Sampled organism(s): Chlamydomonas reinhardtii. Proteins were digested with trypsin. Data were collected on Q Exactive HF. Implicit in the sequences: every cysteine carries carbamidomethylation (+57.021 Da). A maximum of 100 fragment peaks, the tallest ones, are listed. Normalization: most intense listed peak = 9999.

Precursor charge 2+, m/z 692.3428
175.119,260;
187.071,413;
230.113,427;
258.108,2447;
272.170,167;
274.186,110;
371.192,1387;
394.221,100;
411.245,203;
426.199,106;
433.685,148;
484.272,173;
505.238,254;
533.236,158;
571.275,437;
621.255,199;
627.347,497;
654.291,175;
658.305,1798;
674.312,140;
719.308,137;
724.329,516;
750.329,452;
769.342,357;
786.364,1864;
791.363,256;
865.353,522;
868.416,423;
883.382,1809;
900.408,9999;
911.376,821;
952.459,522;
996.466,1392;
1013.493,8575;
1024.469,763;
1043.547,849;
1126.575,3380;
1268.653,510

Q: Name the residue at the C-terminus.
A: Arginine, symbol R.

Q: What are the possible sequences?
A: [Formyl]-SAALINQSCHVR - fairly high

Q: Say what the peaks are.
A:
- y1, 175.119
- y2, 274.186
- y3, 411.245
- y4, 571.275
- y5, 658.305
- y6, 786.364
- y7, 900.408
- y8, 1013.493
- y9, 1126.575
- y11, 1268.653
- b2, 187.071
- b3, 258.108
- b4, 371.192
- b5, 484.272
- y3-NH3, 394.221
- y6-NH3, 769.342
- y7-NH3, 883.382
- y8-NH3, 996.466
- a3, 230.113